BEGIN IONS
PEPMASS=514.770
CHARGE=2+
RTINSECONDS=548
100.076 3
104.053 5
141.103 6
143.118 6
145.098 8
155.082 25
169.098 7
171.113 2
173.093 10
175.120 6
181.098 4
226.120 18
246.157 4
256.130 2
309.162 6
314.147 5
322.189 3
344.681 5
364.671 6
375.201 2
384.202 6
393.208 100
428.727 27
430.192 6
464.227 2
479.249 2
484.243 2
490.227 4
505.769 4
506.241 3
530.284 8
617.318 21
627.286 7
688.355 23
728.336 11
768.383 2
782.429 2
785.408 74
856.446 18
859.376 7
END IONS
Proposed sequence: ATAPASHAFR
Probability: 99%
Elemental formula: C45H69N15O13 | Bonds covered: 8 of 9 | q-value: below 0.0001 | From protein: Chaperone protein HtpG (htpG, Q728G0) | Location: 2-11 | Observed mass: 1027.525 Da
Annotation:
  393.21 y7^2
  785.41 y7
  428.73 y8^2
  155.08 b2-18
  688.36 y6
  617.32 y5
  856.45 y8
  226.12 b3-18
  173.09 b2
  530.28 y4
  145.10 a2
  169.10 AP internal
  141.10 AP-28 internal
  384.20 y7-18^2
  309.16 y5^2
  175.12 y1
  344.68 y6^2
  505.77 precursor-18^2
  322.19 y2
  768.38 y7-17
  256.13 PAS internal
  479.25 y9^2
  464.23 PASHA internal
Looks chimeric with: GLMTHDEAR (2+), giving b2 171.11, y2 246.16, y3 375.20, y4 490.23, y5 627.29, y6 728.34, y7 859.38

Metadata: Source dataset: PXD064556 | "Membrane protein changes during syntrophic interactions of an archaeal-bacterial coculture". The study covers Nitratidesulfovibrio vulgaris str. Hildenborough and Methanococcus maripaludis S2. Recorded for this sample: material: whole cells; medium: CCMA medium, anaerobic, 37 °C; time: stationary phase. Peptides were produced with trypsin as the protease. Acquisition: HCD on Orbitrap Exploris 480.